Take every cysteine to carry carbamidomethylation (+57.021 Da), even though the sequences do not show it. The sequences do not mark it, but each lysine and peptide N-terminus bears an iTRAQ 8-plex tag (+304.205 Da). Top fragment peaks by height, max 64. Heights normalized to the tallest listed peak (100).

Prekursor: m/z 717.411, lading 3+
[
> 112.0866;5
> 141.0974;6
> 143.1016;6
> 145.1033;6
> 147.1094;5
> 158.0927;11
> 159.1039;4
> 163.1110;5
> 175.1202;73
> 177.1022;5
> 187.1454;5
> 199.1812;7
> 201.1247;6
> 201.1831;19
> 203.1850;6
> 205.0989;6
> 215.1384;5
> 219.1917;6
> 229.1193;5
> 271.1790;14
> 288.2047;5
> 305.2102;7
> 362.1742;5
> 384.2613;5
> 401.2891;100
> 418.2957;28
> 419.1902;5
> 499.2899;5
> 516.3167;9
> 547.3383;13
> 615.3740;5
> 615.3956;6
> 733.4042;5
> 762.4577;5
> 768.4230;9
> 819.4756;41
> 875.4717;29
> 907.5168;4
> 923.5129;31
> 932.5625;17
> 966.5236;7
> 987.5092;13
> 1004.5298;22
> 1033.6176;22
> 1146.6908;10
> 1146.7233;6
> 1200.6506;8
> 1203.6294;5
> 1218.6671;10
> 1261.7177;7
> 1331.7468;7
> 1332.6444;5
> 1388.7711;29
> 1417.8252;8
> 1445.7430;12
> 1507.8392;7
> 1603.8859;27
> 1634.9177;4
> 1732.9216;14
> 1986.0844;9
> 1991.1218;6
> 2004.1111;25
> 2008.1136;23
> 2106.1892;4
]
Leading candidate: LEGERDITLGFVDLLR
Chance of being right: 0.99
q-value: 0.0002 | Observed mass: 2149.211 Da
Fragment assignments:
m/z 175.1202: y1
m/z 288.2047: y2
m/z 401.2891: y3
m/z 516.3167: y4
m/z 615.3740: y5
m/z 762.4577: y6
m/z 819.4756: y7
m/z 932.5625: y8
m/z 1033.6176: y9
m/z 1146.6908: y10
m/z 1261.7177: y11
m/z 1417.8252: y12
m/z 1603.8859: y14
m/z 1732.9216: y15
m/z 418.2957: b1
m/z 547.3383: b2
m/z 733.4042: b4
m/z 1004.5298: b6
m/z 1218.6671: b8
m/z 1331.7468: b9
m/z 1388.7711: b10
m/z 768.4230: b11^2
m/z 1634.9177: b12
m/z 875.4717: b13^2
m/z 158.0927: y1-17
m/z 271.1790: y2-17
m/z 384.2613: y3-17
m/z 499.2899: y4-17
m/z 987.5092: b6-17
m/z 1200.6506: b8-18
m/z 923.5129: b14-17^2
m/z 177.1022: GF-28 internal
m/z 187.1454: IT-28 internal
m/z 201.1247: DI-28 internal
m/z 205.0989: GF internal
m/z 215.1384: IT internal
m/z 229.1193: DI internal
m/z 362.1742: FVD internal
m/z 419.1902: GFVD internal
m/z 112.0866: immonium R-17

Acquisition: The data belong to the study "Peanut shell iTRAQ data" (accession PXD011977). Sample species: Arachis hypogaea. Sample details: run type: fraction series; material: shell; extract: high-pH reversed-phase peptide fraction; itraq channels: mixed treatment conditions. Enzyme used for proteolysis: trypsin. Data were collected on TripleTOF 5600.